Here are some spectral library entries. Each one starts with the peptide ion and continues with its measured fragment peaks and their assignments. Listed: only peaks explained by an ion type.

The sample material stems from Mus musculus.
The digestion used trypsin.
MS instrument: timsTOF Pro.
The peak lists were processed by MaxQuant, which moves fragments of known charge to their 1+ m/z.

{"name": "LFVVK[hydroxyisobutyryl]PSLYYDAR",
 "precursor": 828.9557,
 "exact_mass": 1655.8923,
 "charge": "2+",
 "productMz": [1656.895, 1543.816, 1396.745, 1297.677, 1198.607, 1133.664, 984.476, 967.456, 887.424, 800.392, 770.482, 687.306, 673.426, 655.417, 645.432, 560.342, 459.294, 431.299, 413.274, 360.227, 314.206, 261.160, 233.162],
 "RelativeIntensity": [318, 22, 142, 205, 345, 10, 999, 17, 39, 18, 13, 40, 336, 35, 109, 56, 111, 32, 56, 135, 37, 53, 14],
 "ion": ["prec", "y12", "y11", "y10", "y9", "b9", "y8", "y8-NH3", "y7", "y6", "b6", "y5", "b5", "b5-H2O", "a5", "internal FVVK[hydroxyisobutyryl]", "b4", "a4", "internal VVK[hydroxyisobutyryl]", "b3", "internal VK[hydroxyisobutyryl]", "b2", "a2"]}
Posterior probability: 90%

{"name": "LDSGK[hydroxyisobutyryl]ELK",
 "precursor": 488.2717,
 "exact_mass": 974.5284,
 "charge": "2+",
 "productMz": [975.536, 862.452, 844.441, 829.427, 811.420, 747.426, 729.418, 716.343, 660.393, 603.376, 474.217, 389.235, 229.117, 201.123],
 "RelativeIntensity": [999, 591, 59, 10, 16, 763, 20, 23, 165, 23, 14, 24, 55, 15],
 "ion": ["prec", "y7", "y7-H2O", "b7", "b7-H2O", "y6", "y6-H2O", "b6", "y5", "y4", "internal DSGK[hydroxyisobutyryl]", "y3", "b2", "a2"]}
Posterior probability: 90%